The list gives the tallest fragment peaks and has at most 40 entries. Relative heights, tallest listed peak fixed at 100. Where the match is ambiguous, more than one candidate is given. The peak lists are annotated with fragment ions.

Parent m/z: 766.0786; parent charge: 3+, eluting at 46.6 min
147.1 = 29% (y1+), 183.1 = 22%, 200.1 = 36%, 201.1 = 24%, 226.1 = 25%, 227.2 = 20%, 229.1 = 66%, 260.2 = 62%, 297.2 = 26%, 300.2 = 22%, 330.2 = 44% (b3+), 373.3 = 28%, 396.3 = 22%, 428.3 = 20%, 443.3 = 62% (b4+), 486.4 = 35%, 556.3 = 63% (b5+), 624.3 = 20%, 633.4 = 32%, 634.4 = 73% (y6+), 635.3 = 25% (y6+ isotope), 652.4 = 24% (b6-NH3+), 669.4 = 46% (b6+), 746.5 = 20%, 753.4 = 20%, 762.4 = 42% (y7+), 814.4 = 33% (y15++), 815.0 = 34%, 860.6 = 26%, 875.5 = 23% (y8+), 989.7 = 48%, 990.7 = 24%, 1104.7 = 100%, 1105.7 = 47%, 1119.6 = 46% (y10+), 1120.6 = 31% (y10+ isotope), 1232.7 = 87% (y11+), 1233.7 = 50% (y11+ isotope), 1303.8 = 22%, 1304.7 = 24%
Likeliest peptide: NSQIIIPQAVLDELQSQASNK, near certain, 99%
Modifications: none; Mass error: +3.0 ppm; Matched intensity: 45%; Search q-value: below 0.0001; Protein's organism: Nitrosopumilus maritimus; Measured neutral mass: 2295.214 Da

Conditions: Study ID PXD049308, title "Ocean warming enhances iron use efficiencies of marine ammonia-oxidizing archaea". The sample derives from Nitrosopumilus maritimus SCM1. The sample: strain: SCM1; material: whole cells; medium: trace metal clean medium with 1 mM ammonia. Digestion enzyme: trypsin. Mass spectrometer used: Orbitrap Fusion. Low-resolution MS/MS; allow 0.5 m/z on fragment masses.